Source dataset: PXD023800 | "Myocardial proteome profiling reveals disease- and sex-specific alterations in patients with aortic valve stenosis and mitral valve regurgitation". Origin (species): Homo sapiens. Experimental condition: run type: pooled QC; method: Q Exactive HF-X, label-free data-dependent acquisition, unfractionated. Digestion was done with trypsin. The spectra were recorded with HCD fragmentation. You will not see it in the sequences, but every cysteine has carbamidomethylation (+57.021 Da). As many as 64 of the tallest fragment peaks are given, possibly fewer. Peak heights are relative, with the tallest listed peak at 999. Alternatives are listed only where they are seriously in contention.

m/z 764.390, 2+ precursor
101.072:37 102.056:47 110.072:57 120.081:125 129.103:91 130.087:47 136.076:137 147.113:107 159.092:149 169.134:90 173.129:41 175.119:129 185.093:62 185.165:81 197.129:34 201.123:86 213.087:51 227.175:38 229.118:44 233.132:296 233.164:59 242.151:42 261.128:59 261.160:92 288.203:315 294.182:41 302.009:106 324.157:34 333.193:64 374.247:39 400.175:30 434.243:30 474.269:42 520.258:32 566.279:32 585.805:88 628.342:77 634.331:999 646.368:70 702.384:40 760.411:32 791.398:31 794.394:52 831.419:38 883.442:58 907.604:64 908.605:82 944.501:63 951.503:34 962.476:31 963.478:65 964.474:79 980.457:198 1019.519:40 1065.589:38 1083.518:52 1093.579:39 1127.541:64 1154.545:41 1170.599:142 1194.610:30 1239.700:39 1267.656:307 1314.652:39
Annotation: y1+ (175.119), y2+ (288.203), y4+ (474.269), y6+ (702.384), y7+ (831.419), y8+ (944.501), y10+ (1170.599), y10++ (585.805), y11+ (1267.656), y11++ (634.331), b2+ (261.128), b2-CH4SO+ (197.129), b3-CH4SO+ (294.182), a2+ (233.132), internal LD-CO (201.123), internal LD (229.118), internal PPE (324.157), E immonium (102.056)
What it could be:
1. M[Oxidation]LPPEIELDADLR (confidence 0.99)
PTMs: oxidation on M1
Intensity explained: 49%
Bond coverage: 8 of 12
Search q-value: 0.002
Source protein: Titin (TTN, Q8WZ42)
Residues: 22782-22794
Species: Homo sapiens
Neutral mass: 1526.765 Da